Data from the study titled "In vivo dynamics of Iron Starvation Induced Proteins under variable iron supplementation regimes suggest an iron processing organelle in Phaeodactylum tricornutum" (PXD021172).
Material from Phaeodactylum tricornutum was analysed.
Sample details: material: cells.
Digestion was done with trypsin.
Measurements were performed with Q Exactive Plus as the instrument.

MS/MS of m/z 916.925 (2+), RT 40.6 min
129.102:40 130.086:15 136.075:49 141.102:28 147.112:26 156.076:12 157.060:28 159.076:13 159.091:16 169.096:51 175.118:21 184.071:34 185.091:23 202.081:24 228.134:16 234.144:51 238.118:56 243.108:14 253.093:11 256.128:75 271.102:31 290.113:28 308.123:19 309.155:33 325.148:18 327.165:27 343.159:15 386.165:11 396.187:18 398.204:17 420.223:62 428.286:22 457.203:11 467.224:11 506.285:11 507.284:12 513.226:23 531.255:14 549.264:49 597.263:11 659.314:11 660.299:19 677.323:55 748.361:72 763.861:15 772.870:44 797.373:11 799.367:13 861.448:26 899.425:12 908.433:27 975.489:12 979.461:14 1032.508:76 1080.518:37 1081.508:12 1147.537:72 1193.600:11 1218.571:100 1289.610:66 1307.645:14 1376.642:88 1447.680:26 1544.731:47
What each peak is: 147.112 is y1 +K, 234.144 is y2 +S, 420.223 is y3 +W, 549.264 is y4 +E, 677.323 is y5 +Q, 748.361 is y6 +A, 861.448 is y7 +L, 975.489 is y8 +N, 1032.508 is y9 +G, 1147.537 is y10 +D, 1218.571 is y11 +A, 1289.610 is y12 +A, 1376.642 is y13 +S, 1447.680 is y14 +A, 1544.731 is y15 +P, 772.870 is y15^2, 202.081 is b2 +(cam)-GS, 386.165 is b4 +SP, 457.203 is b5 +A, 129.102 is y1-H2O, 130.086 is y1-NH3, 531.255 is y4-H2O, 659.314 is y5-H2O, 660.299 is y5-NH3, 763.861 is y15-H2O^2, 184.071 is b2-H2O, 271.102 is b3-H2O, 597.263 is b7-H2O, 141.102 is int PA-CO, 159.076 is int AS, 169.096 is int PA, 185.091 is int SP, 228.134 is int NL, 238.118 is int SPA-H2O, 256.128 is int SPA, 327.165 is int PASA, 343.159 is int SSPA, 398.204 is int PASAA, 513.226 is int PASAAD, 159.091 is imm. W
Possible identities:
#1 (cam)-GSSPASAADGNLAQEWSK: leaning, 65%
#2 something unlisted: doubtful, 35%